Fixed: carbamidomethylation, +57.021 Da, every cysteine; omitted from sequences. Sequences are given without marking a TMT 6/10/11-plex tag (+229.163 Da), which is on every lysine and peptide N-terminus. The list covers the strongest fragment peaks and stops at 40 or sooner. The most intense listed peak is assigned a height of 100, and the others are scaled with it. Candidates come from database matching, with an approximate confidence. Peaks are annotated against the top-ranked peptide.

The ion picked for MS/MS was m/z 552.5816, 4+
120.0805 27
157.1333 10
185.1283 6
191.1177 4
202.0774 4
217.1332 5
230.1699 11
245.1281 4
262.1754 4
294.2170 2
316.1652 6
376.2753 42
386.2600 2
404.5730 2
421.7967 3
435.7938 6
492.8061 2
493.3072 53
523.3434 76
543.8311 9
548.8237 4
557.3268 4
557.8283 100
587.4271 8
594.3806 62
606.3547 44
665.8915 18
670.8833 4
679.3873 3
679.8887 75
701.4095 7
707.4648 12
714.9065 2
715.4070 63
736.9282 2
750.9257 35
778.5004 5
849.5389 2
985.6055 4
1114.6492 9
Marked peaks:
  120.0805 Imm-F
  157.1333 internal AL-CO
  185.1283 internal AL
  217.1332 internal PF-CO
  230.1699 intact tag
  245.1281 internal PF
  262.1754 y2++
  294.2170 b1++
  316.1652 internal PFA
  376.2753 y1+
  386.2600 b3++
  435.7938 b4++
  493.3072 b5++
  523.3434 y2+
  548.8237 b6-H2O++
  557.8283 b6++
  587.4271 b1+
  594.3806 y3+
  606.3547 b7++
  670.8833 b8-H2O++
  679.8887 b8++
  707.4648 y4+
  715.4070 b9++
  750.9257 b10++
  778.5004 y5+
  849.5389 y6+
  985.6055 b5+
  1114.6492 b6+
Top candidate: KPSVDEPFAALAFK (secure)
Chemical formula: C96[13C]12H170N19[15N]3O26
Precursor mass error: +0.1 ppm
Intensity explained: 92%
Cleavages seen: 12 of 13
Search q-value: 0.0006
Observed mass: 2206.297 Da

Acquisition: Species sampled: Chryseobacterium sp. P567. Proteins were digested with trypsin. Mass spectrometer Orbitrap Exploris 480, fragmentation HCD.